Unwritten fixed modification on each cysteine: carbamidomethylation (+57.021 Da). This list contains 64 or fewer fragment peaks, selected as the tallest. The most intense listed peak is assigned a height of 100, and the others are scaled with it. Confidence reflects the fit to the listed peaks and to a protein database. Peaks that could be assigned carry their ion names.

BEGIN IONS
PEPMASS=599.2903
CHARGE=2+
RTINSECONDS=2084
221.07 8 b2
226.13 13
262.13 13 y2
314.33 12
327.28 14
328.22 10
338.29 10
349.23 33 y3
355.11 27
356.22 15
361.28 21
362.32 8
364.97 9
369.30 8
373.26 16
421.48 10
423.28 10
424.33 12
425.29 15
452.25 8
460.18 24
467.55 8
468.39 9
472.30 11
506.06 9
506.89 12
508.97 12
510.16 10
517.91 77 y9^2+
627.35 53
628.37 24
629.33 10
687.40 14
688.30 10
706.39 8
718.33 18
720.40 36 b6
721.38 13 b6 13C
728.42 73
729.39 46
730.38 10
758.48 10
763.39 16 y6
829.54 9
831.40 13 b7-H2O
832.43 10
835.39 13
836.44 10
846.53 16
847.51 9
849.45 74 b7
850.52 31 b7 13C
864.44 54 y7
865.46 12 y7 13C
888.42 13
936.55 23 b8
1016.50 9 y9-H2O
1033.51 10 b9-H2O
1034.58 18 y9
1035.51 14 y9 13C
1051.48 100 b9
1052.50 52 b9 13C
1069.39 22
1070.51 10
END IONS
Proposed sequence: YGITREESDK - 99%
PTMs: none; Share of listed intensity explained: 46%; Bonds covered: 8 of 9; Source protein: Beta-ketoadipyl CoA thiolase (B9G79_16285, A0A1Z3NC13); Taxon: Bdellovibrio bacteriovorus; Precursor neutral mass: 1196.566 Da; Order not shown by the fragments: R5-E6

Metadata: Sample conditions: organism: Bdellovibrio bacteriovorus; material: cells; extract: sucrose gradient top fraction (soluble cytosolic proteins); method: LTQ Orbitrap Velos, CID, 120 min stepped gradient. Peptides were produced with trypsin as the protease. How were the ions fragmented? By CID. Low-resolution MS/MS; allow 0.5 m/z on fragment masses.